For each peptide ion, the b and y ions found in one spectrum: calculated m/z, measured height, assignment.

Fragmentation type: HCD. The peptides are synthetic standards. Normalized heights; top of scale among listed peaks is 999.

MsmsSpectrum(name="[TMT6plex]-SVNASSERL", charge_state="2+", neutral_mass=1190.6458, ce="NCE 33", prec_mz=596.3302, msms=[(904.4573,490,"b7"),(875.4581,260,"y8"),(776.3897,270,"y7"),(775.4147,250,"b6"),(688.3827,400,"b5"),(662.3468,130,"y6"),(601.3507,350,"b4"),(591.3097,110,"y5"),(530.7828,999,"b8^2+"),(530.3136,230,"b3"),(416.2707,190,"b2"),(317.2022,260,"b1"),(288.2030,519,"y2"),(132.1019,40,"y1")])

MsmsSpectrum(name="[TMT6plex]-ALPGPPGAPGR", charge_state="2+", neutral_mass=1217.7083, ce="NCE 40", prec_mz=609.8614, msms=[(918.5156,80,"y10"),(890.5297,50,"b8"),(819.4926,40,"b7"),(805.4315,629,"y9"),(708.3787,100,"y8"),(665.4184,10,"b5"),(651.3573,100,"y7"),(568.3656,260,"b4"),(554.3045,80,"y6"),(511.3441,20,"b3"),(457.2518,30,"y5"),(414.2914,549,"b2"),(403.2194,20,"y9^2+"),(400.2303,40,"y4"),(329.1932,130,"y3"),(326.1823,70,"y7^2+"),(301.2073,999,"b1"),(277.6559,20,"y6^2+"),(232.1404,10,"y2"),(175.1190,130,"y1")])

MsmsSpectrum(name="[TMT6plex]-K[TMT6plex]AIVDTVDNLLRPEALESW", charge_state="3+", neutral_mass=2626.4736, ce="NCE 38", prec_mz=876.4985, msms=[(1856.9388,10,"y16"),(1757.8705,10,"y15"),(1642.8435,40,"y14"),(1541.7958,20,"y13"),(1442.7274,60,"y12"),(1414.8306,20,"b9"),(1327.7004,100,"y11"),(1300.7877,50,"b8"),(1213.6576,40,"y10"),(1212.1991,40,"b18^2+"),(1185.7607,10,"b7"),(1168.6831,150,"b17^2+"),(1104.1619,90,"b16^2+"),(1100.5735,80,"y9"),(1086.6923,30,"b6"),(1047.6198,110,"b15^2+"),(1012.1013,100,"b14^2+"),(987.4894,50,"y8"),(985.6447,130,"b5"),(947.5800,10,"b13^2+"),(899.0535,90,"b12^2+"),(870.6177,30,"b4"),(831.3883,30,"y7"),(821.0030,40,"b11^2+"),(771.5493,80,"b3"),(764.4610,120,"b10^2+"),(707.9189,270,"b9^2+"),(658.4652,70,"b2"),(650.8975,410,"b8^2+"),(593.3840,100,"b7^2+"),(587.4281,110,"b1"),(543.8498,340,"b6^2+"),(493.3260,999,"b5^2+"),(435.8125,180,"b4^2+"),(386.2783,410,"b3^2+"),(329.7362,260,"b2^2+"),(294.2177,70,"b1^2+"),(292.1292,410,"y2"),(205.0972,430,"y1")])

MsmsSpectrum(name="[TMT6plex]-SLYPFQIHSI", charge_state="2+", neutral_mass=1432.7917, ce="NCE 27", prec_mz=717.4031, msms=[(1078.6134,859,"b7"),(965.5294,500,"b6"),(841.4567,90,"y7"),(837.4708,160,"b5"),(651.8558,909,"b9^2+"),(608.3398,999,"b8^2+"),(597.3355,50,"y5"),(593.3496,529,"b3"),(469.2769,150,"y4"),(430.2863,100,"b2"),(356.1928,779,"y3"),(110.0706,509,"Imm-H")])

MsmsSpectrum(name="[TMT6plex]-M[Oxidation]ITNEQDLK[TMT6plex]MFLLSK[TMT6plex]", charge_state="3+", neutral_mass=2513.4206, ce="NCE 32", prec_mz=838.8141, msms=[(1077.5084,222,"b7"),(1069.6184,222,"y14^2+"),(1013.0764,222,"y13^2+"),(970.0253,222,"b12^2+"),(967.5848,222,"y6"),(962.5526,111,"y12^2+"),(913.4833,222,"b11^2+"),(841.0098,111,"y10^2+"),(836.5443,222,"y5"),(774.4288,222,"b9^2+"),(719.4670,999,"y8^2+"),(689.4759,222,"y4"),(662.9250,111,"y7^2+"),(576.3918,222,"y3"),(463.3078,222,"y2"),(376.2757,333,"y1")])